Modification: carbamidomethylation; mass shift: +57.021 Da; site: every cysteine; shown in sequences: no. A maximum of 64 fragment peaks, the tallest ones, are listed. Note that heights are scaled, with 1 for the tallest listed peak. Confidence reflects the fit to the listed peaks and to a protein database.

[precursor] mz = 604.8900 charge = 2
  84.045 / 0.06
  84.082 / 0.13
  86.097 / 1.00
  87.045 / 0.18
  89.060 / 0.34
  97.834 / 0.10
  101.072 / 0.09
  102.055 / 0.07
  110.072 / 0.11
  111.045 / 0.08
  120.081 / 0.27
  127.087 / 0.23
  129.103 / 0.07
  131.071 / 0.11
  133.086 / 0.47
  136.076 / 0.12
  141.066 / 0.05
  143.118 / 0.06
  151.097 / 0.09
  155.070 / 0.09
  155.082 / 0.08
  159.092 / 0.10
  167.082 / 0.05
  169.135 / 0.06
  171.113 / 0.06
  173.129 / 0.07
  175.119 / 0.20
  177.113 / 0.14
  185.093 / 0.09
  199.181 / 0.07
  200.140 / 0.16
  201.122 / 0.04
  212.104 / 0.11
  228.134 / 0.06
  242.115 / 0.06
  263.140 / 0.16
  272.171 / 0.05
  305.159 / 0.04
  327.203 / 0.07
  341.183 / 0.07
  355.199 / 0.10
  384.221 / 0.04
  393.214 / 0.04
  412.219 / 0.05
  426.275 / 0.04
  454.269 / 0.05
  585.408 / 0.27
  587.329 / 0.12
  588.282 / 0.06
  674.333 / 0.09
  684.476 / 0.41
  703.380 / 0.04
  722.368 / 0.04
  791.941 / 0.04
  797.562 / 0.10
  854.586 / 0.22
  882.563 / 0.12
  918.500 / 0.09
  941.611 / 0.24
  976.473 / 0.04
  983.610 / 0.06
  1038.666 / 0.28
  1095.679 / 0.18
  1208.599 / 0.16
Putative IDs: {"IGPSGLVVVIVR": "99%"}
Modifications: none; Molecular formula: C56H101N15O14; Mass error: +0.2 ppm; Backbone bonds with an ion: 8 of 11; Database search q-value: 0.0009; Observed mass: 1207.765 Da; Termini: one end was not made by the enzyme; Order not shown by the fragments: V8-V11
Marked peaks: 86.10 [imm. L/I]; 684.48 [y_6]; 1038.67 [y_10]; 585.41 [y_5]; 941.61 [y_9]; 854.59 [y_8]; 175.12 [y_1]; 1095.68 [y_11]; 797.56 [y_7]; 355.20 [b_4]; 327.20 [a_4]; 143.12 [a_2]; 171.11 [b_2]; 242.12 [GPS internal]; 412.22 [b_5]; 454.27 [PSGLV internal]; 384.22 [a_5]

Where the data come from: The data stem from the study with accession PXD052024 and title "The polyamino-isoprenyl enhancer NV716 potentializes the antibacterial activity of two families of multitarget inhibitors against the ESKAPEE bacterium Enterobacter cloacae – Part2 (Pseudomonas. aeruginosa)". The biological source of the sample is Pseudomonas aeruginosa BWHPSA046. Recorded for this sample: strain: PAO1; material: total cell lysate; extract: streptavidin enrichment of desthiobiotin-clicked proteins. The proteins were cleaved with trypsin. MS instrument: Q Exactive Plus. Processing: isotope clusters collapsed and converted to charge 1; other peaks left as measured.